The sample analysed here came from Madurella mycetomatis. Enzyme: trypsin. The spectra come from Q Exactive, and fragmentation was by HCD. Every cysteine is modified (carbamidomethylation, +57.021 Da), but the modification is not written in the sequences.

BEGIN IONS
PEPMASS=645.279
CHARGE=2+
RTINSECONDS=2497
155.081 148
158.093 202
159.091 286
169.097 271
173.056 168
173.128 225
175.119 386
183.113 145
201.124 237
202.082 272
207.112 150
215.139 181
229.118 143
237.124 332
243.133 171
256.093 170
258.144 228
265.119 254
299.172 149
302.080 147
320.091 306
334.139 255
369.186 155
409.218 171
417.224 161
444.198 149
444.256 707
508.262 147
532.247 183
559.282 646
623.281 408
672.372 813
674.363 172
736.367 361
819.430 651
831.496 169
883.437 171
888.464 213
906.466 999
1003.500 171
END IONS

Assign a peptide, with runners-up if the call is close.
DGM[Oxidation]SFLDM[Oxidation]SVR
Confidence in the match: 0.99
Alternative assignments: none

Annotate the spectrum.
{"175.119": "y1", "623.281": "y5", "736.367": "y6", "883.437": "y7", "173.056": "b2", "320.091": "b3", "158.093": "y1-NH3", "444.256": "y4-CH4SO", "559.282": "y5-CH4SO", "672.372": "y6-CH4SO", "906.466": "y8-CH4SO", "256.093": "b3-CH4SO", "302.080": "b3-H2O"}

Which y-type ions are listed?
y1, y5, y6 and y7.